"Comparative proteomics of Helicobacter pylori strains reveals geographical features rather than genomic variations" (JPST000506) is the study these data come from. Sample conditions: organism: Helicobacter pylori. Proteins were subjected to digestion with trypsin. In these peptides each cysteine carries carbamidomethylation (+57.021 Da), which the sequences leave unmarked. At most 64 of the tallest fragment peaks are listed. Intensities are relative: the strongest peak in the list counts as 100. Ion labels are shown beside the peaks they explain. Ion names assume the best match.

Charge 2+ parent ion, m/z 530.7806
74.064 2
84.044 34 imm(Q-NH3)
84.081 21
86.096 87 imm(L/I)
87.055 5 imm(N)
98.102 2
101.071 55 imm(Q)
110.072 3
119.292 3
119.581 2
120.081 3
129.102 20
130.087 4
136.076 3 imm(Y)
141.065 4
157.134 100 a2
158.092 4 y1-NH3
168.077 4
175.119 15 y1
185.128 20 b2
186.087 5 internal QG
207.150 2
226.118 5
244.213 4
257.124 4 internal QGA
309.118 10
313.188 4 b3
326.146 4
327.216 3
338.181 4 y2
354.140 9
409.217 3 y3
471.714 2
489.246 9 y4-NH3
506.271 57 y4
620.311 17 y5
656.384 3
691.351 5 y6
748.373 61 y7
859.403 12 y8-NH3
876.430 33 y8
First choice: AIQGANPAYR (confidence 0.99)
Modified residues: none
Elemental formula: C46H73N15O14
Monoisotopic mass: 1059.5461 Da
Bond coverage: 8 of 9
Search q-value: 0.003
Order not fixed by the main ion series: A1-I2